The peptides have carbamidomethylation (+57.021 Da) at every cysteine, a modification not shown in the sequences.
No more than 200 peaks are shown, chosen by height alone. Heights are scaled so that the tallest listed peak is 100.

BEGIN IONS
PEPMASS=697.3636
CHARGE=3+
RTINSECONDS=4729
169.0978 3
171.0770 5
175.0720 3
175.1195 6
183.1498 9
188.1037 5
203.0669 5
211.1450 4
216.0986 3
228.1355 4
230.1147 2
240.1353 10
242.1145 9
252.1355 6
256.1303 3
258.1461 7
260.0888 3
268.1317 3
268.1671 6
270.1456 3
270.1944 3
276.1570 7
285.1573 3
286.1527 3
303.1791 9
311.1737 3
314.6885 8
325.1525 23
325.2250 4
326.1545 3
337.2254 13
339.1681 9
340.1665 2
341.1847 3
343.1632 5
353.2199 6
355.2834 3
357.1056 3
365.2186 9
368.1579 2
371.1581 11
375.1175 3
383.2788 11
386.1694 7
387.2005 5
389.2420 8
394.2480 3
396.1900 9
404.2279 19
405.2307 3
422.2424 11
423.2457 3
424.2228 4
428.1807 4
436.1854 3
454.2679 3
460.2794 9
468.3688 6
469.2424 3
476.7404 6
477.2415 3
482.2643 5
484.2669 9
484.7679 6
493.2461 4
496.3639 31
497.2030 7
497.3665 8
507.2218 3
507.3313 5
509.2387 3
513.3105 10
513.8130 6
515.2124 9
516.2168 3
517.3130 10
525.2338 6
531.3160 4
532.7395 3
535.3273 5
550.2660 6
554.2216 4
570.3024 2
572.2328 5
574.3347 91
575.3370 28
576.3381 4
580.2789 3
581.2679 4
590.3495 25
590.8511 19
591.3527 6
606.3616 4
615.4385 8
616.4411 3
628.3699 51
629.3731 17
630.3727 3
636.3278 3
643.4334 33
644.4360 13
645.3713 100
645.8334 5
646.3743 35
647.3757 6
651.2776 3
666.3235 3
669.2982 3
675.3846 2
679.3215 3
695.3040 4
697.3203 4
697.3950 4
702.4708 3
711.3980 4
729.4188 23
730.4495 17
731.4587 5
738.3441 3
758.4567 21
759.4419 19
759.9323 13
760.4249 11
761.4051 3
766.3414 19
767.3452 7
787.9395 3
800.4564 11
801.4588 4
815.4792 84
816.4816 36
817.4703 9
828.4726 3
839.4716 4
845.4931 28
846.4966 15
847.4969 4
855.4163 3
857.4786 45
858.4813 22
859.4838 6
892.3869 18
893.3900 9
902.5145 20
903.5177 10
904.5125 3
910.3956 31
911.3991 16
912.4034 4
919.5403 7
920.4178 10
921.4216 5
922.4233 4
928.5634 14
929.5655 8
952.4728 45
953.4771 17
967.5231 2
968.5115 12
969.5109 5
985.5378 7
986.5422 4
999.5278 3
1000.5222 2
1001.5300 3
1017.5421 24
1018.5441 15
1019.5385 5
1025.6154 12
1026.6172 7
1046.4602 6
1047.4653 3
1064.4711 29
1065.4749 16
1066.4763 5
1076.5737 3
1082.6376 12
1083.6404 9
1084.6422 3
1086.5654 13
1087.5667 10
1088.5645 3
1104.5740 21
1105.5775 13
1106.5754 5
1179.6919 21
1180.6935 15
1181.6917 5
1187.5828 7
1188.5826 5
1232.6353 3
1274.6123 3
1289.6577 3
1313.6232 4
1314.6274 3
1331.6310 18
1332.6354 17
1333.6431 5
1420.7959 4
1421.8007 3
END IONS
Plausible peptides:
1) RLLLFSDGN[Deamidated]SQGATPAAIEK picked at isotope +1 | 50%
2) RLLLFSDGN[Deamidated]SQ[Deamidated]GATPAAIEK | 40%
A deamidated peptide is hard to tell from a heavier isotope of the unmodified one.
From protein: Collagen alpha-1(VI) chain (COL6A1, P12109); Protein positions: 938-957; Species: Homo sapiens; Neutral mass: 2089.069 Da (M+1 peak)
Peak assignments (top candidate): internal GAT = 230.1147, internal PAA = 240.1353, internal ATP-H2O = 252.1355, y2-H2O = 258.1461, internal SDG = 260.0888, internal ATP = 270.1456, b2 = 270.1944, y2 = 276.1570, y6 2+ = 314.6885, internal ATPA = 341.1847, internal PAAI = 353.2199, a3 = 355.2834, internal SDGN[Deamidated] = 375.1175, b3 = 383.2788, y3 = 389.2420, y4 = 460.2794, a4 = 468.3688, internal PAAIE = 482.2643, y10-H2O 2+ = 484.2669, y10-H2O 2+ isotope = 484.7679, b4 = 496.3639, b4 isotope = 497.3665, y5-H2O = 513.3105, y5 = 531.3160, a5 = 615.4385, a5 isotope = 616.4411, y6 = 628.3699, y6 isotope = 629.3731, y6 2nd isotope = 630.3727, b12-H2O 2+ = 636.3278, b5 = 643.4334, b5 isotope = 644.4360, y7 = 729.4188, y8 = 800.4564, y8 isotope = 801.4588, b7-NH3 = 828.4726, y9-H2O = 839.4716, b7 = 845.4931, b7 isotope = 846.4966, b7 2nd isotope = 847.4969, y9 = 857.4786, y9 isotope = 858.4813, y9 2nd isotope = 859.4838, b8 = 902.5145, b8 isotope = 903.5177, y10-H2O = 967.5231, y10-NH3 = 968.5115, y10-NH3 isotope = 969.5109, y10 = 985.5378, y10 isotope = 986.5422, b9-H2O = 999.5278, b9-H2O isotope = 1000.5222, b9-H2O 2nd isotope = 1001.5300, b9 = 1017.5421, b9 isotope = 1018.5441, b9 2nd isotope = 1019.5385, a10 = 1076.5737, b10-H2O = 1086.5654, b10-H2O isotope = 1087.5667, b10-H2O 2nd isotope = 1088.5645, b10 = 1104.5740, b10 isotope = 1105.5775, b10 2nd isotope = 1106.5754, b11 = 1232.6353, b12 = 1289.6577

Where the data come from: The sample derives from Homo sapiens. Conditions of this sample: material: decellularized lung tissue. The peptides result from digestion with trypsin. Recorded with HCD fragmentation (instrument: Orbitrap Fusion Lumos).